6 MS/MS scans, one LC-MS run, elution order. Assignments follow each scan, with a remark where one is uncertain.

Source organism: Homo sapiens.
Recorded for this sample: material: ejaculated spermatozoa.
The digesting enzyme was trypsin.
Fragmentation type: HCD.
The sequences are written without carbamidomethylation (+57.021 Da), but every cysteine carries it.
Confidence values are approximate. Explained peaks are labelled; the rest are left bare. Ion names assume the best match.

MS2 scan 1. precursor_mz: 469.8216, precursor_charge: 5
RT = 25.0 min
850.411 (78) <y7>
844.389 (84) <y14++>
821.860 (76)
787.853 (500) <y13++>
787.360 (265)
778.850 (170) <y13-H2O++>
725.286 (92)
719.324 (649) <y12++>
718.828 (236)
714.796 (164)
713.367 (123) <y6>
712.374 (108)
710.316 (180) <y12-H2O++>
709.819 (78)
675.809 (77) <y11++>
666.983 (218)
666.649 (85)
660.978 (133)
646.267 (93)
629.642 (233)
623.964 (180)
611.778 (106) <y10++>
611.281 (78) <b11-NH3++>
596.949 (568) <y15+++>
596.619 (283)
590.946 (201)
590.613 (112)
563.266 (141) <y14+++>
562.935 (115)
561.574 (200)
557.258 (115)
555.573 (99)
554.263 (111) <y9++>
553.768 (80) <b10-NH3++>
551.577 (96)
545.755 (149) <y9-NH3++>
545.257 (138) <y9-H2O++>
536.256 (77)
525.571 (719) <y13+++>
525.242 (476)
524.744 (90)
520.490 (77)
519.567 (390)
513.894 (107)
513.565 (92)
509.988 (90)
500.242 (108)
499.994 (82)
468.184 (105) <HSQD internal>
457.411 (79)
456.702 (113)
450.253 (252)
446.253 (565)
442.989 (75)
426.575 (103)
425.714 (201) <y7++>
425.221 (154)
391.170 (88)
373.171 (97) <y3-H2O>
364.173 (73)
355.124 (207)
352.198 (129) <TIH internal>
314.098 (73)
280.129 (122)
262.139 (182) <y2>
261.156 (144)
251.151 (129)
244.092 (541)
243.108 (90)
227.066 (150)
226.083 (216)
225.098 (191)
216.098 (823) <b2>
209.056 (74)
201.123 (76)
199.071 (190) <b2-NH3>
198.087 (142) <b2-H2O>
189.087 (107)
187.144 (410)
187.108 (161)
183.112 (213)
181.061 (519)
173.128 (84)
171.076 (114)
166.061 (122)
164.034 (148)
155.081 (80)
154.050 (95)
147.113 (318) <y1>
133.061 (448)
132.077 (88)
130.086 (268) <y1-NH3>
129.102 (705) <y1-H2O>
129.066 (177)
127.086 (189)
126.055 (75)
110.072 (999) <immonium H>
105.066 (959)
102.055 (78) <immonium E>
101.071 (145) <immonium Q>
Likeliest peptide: SQNQVTIHSQDQEHGHKEN[Deamidated]K 75%; else SQNQVTIHSQDQ[Deamidated]EHGHKENK 10%; else SQNQVTIHSQ[Deamidated]DQEHGHKENK 5%; else SQN[Deamidated]QVTIHSQDQEHGHKENK 5%
The peaks do not settle the modification site.
Protein match: Semenogelin-2 (SEMG2, Q02383)
Residues: 326-345
Protein's organism: Homo sapiens
Observed mass: 2344.072 Da

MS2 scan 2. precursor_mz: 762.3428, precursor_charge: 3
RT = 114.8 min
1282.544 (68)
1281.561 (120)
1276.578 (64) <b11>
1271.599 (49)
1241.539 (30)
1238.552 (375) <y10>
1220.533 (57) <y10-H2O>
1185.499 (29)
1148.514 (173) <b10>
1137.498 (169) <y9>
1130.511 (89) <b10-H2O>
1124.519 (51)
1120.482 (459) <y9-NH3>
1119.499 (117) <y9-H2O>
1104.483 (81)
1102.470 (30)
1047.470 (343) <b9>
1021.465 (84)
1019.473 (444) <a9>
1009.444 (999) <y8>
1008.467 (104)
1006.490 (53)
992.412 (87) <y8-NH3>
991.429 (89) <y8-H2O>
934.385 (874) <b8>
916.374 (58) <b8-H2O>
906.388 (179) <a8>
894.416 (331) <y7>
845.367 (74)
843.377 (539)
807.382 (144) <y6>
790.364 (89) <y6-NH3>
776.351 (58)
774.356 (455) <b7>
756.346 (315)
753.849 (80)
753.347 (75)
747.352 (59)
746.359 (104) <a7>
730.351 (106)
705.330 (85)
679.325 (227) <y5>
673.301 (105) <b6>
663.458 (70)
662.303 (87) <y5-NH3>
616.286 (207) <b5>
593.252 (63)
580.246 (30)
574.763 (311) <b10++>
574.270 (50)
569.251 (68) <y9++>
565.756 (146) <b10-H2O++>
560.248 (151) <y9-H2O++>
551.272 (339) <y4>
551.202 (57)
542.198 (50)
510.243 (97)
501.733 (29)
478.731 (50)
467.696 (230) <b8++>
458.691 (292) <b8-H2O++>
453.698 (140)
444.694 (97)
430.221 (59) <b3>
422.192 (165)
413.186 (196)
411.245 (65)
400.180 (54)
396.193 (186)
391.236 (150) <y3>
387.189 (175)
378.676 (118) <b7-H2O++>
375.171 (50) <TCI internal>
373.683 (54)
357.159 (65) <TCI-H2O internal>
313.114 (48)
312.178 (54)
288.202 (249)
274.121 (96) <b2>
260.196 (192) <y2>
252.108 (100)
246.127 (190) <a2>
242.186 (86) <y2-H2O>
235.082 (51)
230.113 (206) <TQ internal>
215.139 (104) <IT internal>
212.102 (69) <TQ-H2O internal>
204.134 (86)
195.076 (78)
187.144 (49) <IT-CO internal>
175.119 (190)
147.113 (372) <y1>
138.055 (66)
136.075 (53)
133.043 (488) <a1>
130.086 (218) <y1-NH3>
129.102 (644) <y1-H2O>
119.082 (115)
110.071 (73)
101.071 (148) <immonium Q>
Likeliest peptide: CLRGEGTCITQN[Deamidated]SQQCMLK 99%
Molecular formula: C89H153N29O33S4
Precursor mass error: -0.1 ppm
Protein match: Acrosomal protein SP-10 (ACRV1, P26436)
Residues: 202-220
Protein's organism: Homo sapiens
Observed mass: 2284.007 Da

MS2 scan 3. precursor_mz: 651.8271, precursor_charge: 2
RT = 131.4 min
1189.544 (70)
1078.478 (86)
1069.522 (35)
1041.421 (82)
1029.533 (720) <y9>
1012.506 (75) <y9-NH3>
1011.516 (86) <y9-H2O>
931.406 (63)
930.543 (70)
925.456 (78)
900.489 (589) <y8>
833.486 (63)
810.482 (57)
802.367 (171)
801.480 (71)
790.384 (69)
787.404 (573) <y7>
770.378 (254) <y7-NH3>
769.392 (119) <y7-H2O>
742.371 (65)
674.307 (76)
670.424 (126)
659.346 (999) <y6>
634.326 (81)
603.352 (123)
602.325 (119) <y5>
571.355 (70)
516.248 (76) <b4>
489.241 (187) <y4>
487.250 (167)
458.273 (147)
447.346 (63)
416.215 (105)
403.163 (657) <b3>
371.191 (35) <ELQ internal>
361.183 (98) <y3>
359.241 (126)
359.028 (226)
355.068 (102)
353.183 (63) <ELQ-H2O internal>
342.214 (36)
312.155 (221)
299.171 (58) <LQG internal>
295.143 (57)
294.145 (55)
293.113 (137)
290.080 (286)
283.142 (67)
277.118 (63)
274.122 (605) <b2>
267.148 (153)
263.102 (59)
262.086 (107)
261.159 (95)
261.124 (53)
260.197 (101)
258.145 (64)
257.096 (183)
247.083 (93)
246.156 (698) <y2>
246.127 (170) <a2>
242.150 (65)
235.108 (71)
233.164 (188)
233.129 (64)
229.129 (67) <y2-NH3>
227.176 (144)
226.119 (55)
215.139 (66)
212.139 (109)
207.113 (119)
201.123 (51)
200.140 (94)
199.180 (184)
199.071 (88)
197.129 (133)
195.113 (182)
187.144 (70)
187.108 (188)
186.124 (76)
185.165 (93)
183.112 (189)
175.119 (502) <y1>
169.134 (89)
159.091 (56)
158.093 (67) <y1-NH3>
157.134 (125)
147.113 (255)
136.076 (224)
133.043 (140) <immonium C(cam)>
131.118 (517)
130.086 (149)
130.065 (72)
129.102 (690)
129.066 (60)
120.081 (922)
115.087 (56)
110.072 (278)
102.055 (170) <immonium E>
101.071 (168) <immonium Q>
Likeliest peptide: LCELQGLQDAR 99%
Molecular formula: C53H91N17O19S
Precursor mass error: -0.1 ppm
Protein match: Octanoyl-[acyl-carrier-protein]:protein N-octanoyltransferase LIPT2, mitochondrial (LIPT2, A6NK58)
Residues: 126-136
Protein's organism: Homo sapiens
Observed mass: 1301.640 Da

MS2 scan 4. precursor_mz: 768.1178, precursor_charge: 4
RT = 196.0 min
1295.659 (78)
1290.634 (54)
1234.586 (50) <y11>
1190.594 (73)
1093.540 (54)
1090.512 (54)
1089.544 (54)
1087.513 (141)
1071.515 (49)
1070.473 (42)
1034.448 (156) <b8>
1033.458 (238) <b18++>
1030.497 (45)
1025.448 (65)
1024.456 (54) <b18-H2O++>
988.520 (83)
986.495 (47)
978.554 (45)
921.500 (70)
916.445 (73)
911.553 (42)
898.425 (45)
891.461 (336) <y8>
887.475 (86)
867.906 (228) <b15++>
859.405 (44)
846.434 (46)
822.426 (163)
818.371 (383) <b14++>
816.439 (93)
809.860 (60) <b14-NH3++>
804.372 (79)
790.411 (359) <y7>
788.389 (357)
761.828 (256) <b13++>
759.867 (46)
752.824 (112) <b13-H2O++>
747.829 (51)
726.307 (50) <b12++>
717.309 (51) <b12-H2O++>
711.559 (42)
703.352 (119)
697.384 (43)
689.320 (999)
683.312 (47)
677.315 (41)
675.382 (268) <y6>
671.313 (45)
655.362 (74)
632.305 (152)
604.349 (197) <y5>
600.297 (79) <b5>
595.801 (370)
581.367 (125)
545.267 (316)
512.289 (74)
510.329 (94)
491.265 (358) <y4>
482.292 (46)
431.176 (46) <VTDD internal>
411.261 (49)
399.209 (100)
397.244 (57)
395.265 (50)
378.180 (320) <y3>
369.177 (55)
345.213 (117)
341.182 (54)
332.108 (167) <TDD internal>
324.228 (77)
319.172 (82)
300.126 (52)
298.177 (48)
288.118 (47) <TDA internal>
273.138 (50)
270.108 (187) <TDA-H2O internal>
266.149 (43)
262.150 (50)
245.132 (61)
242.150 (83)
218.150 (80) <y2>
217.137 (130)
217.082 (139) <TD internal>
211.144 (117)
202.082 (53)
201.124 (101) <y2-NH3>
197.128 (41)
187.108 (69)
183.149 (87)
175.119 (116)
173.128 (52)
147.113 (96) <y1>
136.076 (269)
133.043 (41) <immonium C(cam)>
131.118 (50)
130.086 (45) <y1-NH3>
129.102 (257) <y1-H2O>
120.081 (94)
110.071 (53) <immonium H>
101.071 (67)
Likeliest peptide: LKEN[Deamidated]NHCHVACSALVTDDLTDAIICAK 50%; else LKENN[Deamidated]HCHVACSALVTDDLTDAIICAK 50%
The peaks do not settle the modification site.
Protein match: Lysozyme-like protein 2 (LYZL2, Q7Z4W2)
Residues: 88-114
Protein's organism: Homo sapiens
Observed mass: 3068.442 Da

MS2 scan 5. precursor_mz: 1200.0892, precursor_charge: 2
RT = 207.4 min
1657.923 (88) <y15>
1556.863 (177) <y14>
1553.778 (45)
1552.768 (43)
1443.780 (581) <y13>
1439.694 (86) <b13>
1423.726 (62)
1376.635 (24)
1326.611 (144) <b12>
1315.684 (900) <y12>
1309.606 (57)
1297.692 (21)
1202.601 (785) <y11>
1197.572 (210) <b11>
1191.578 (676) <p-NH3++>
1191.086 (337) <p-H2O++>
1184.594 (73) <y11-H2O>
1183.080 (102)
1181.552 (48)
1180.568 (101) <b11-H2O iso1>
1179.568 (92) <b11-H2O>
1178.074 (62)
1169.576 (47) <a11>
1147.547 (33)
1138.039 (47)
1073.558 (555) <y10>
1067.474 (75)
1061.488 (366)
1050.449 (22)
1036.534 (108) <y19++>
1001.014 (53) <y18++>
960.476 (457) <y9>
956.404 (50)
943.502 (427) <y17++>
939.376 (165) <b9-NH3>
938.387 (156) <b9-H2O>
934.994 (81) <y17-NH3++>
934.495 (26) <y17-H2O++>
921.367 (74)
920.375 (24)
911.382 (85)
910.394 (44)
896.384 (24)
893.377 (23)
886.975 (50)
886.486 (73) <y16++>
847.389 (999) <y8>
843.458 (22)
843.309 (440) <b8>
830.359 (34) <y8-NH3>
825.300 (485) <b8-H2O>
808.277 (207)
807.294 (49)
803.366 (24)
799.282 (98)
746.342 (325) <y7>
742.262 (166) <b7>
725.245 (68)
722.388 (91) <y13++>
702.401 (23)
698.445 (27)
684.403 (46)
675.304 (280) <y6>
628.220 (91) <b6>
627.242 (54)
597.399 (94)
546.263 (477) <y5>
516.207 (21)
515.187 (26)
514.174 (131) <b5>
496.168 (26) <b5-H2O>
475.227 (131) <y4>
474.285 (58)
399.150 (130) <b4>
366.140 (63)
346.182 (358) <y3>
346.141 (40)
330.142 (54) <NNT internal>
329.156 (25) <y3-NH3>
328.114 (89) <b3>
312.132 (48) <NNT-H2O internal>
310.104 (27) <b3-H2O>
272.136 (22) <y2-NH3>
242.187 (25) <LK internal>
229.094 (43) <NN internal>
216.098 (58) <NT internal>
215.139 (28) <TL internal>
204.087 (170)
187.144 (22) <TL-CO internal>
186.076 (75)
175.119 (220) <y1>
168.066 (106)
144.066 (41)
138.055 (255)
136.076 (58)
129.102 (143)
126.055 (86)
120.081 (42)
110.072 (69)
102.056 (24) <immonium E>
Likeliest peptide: [Gln->pyro-Glu]-QSEADNNTLKLELITAEAEGNR 99%
Molecular formula: C99H163N29O40
Precursor mass error: +1.1 ppm
Protein match: Testis-specific gene 10 protein (TSGA10, Q9BZW7)
Residues: 433-454
Protein's organism: Homo sapiens
Observed mass: 2398.164 Da

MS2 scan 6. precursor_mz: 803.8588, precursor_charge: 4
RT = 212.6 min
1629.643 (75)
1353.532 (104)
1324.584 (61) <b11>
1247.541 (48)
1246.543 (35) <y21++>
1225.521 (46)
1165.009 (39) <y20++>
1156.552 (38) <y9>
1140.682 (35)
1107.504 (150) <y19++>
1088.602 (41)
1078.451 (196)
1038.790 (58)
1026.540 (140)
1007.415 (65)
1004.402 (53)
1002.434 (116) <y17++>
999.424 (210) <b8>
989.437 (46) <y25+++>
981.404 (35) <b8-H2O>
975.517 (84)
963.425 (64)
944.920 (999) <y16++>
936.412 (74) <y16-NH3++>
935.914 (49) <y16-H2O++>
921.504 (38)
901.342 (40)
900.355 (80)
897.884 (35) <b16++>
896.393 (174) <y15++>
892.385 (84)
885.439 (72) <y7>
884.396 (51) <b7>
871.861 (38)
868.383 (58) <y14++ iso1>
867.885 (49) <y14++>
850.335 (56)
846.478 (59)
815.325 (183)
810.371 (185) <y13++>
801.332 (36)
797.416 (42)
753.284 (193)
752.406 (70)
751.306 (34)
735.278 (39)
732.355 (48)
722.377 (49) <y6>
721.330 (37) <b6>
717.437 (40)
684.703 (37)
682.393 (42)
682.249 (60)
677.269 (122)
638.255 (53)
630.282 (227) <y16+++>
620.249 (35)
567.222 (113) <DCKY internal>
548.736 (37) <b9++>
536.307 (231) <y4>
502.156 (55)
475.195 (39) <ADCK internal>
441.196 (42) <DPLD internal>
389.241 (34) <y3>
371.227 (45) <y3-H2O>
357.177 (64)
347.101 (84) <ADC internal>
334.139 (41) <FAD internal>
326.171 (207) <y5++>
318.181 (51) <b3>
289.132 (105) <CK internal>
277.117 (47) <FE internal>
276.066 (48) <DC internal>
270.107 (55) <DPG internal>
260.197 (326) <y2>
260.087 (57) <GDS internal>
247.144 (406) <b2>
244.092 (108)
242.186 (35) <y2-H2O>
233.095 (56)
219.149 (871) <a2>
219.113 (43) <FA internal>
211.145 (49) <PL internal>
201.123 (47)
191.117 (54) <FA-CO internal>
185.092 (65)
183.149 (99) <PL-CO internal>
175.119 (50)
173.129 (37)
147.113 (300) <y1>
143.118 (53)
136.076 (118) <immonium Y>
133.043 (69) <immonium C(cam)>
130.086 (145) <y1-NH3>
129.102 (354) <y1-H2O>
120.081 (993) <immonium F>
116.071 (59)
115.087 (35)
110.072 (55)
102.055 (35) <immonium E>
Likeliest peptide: VFADCKYDPLDPGDSNFDRDYADFEIK 99%
Molecular formula: C143H202N34O49S
Precursor mass error: -0.6 ppm
Protein match: Dynein axonemal heavy chain 17 (DNAH17, Q9UFH2)
Residues: 470-496
Protein's organism: Homo sapiens
Observed mass: 3211.406 Da